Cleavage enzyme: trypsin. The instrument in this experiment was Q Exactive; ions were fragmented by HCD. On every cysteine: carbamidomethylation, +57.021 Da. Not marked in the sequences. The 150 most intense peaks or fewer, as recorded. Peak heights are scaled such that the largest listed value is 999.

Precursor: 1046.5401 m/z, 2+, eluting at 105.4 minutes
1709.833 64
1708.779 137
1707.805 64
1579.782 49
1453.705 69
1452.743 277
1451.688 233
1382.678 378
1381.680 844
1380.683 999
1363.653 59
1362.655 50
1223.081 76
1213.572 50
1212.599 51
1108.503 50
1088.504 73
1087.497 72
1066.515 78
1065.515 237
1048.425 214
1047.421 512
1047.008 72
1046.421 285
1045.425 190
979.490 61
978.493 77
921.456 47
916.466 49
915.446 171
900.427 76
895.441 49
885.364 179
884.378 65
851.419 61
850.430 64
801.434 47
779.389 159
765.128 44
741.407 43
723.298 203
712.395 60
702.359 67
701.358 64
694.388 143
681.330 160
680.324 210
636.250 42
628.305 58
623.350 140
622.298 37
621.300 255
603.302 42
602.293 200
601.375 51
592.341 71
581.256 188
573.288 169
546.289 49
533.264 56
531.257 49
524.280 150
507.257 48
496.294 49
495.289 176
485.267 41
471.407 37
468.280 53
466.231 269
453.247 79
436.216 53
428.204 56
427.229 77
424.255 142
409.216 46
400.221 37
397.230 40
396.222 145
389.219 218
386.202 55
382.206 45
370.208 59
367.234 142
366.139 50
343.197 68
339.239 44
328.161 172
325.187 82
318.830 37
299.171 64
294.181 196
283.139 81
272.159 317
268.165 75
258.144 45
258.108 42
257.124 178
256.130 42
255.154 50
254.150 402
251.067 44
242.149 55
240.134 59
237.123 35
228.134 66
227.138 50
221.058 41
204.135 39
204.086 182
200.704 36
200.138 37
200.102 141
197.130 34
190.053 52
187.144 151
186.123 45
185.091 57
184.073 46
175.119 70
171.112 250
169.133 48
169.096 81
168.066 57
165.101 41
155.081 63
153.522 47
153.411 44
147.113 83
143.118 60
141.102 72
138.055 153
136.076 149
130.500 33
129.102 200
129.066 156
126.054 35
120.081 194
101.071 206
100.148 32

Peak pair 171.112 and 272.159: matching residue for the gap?
With a residue mass of 101.048, threonine (T) matches the gap of 101.047.

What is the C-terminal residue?
Lysine [K].

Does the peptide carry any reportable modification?
No modifications to list.

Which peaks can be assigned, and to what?
147.11 y1+, 294.18 y2+, 409.22 y3+, 466.23 y4+, 581.26 y5+, 680.32 y6+, 779.39 y7+, 850.43 y8+, 921.46 y9+, 978.49 y10+, 1065.52 y11+, 533.26 y11++, 1212.60 y12+, 1380.68 y14+, 1451.69 y15+, 1579.78 y16+, 1707.81 y18+, 171.11 b2+, 272.16 b3+, 712.40 b8+, 129.10 y1-H2O+, 1362.66 y14-H2O+, 1363.65 y14-NH3+, 254.15 b3-H2O+, 367.23 b4-H2O+, 424.26 b5-H2O+, 495.29 b6-H2O+, 623.35 b7-H2O+, 694.39 b8-H2O+, 143.12 a2+, 129.07 GA internal, 141.10 AP-CO internal, 169.10 AP internal, 200.10 AQ internal, 240.13 APA internal, 242.15 IGA internal, 257.12 GAQ internal, 299.17 GAAV internal, 328.16 GAQA internal, 343.20 ATIG internal, 370.21 IGAQ internal, 531.26 PAFSGA internal, 101.07 immonium Q, 120.08 immonium F, 255.15 b3-H2O+ iso1, 496.29 b6-H2O+ iso1, 681.33 y6+ iso1, 979.49 y10+ iso1, 1066.52 y11+ iso1, 1381.68 y14+ iso1, 1382.68 y14+ iso2

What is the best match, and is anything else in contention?
VATIGAQAPAFSGAAVVDGDFK
Match probability: 0.99

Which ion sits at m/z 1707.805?
m/z 1707.805 is identified as y18+, representing the last 18 residues (GAQAPAFSGAAVVDGDFK), charge 1+.

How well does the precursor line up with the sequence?
Calculated m/z 1046.5391 implies an error of +0.9 ppm.